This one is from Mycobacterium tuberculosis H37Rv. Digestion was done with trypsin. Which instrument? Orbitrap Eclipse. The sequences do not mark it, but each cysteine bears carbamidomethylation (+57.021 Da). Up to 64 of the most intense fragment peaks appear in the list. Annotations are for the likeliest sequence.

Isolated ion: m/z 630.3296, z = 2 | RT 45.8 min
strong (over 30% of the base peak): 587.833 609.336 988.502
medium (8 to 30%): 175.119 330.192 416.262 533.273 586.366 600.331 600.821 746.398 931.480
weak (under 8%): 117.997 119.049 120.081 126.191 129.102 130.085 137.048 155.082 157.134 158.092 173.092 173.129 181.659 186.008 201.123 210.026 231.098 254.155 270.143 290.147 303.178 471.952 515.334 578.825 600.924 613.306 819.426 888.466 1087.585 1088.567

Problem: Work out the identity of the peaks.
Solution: 175.119 (y1+) | 303.178 (y2+) | 416.262 (y3+) | 515.334 (y4+) | 586.366 (y5+) | 746.398 (y6+) | 931.480 (y8+) | 988.502 (y9+) | 173.092 (b2+) | 158.092 (y1-NH3+) | 155.082 (b2-H2O+)

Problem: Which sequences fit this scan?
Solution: ATVGGQCAVLQR 99%